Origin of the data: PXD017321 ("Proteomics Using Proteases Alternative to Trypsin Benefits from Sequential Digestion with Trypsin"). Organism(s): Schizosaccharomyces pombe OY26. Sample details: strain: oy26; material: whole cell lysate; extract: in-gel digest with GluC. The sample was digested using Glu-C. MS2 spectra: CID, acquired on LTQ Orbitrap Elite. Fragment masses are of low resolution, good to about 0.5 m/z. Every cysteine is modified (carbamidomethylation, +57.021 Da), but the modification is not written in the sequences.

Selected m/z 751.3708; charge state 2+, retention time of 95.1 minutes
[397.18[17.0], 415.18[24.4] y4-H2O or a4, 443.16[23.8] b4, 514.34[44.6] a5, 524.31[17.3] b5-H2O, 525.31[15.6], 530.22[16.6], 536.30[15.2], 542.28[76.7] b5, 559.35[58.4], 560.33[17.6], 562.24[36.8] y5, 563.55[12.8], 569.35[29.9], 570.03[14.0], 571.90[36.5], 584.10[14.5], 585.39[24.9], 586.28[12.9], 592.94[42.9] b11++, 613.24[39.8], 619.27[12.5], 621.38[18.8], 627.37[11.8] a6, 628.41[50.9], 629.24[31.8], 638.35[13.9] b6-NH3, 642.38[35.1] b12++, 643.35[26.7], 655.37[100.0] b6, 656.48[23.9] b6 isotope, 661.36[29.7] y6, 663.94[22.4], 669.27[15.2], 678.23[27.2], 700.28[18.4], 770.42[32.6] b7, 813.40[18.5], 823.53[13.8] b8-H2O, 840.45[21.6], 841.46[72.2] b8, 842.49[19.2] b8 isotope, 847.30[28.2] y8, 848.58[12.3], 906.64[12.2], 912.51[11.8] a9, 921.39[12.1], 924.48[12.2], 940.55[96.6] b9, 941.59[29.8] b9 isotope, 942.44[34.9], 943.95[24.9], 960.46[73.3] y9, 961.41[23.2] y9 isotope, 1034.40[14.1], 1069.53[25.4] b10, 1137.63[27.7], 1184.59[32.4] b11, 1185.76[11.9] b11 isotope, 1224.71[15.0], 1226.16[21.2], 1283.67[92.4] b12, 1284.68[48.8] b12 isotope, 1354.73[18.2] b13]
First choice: DKQAVLDAVEDVAE (0.99)
Calculated monoisotopic mass: 1500.7308 Da
Intensity explained: 59%
Protein match: Endoplasmic reticulum chaperone BiP (bip1, P36604)
Protein's organism: Schizosaccharomyces pombe
Order taken from the database: D1-A4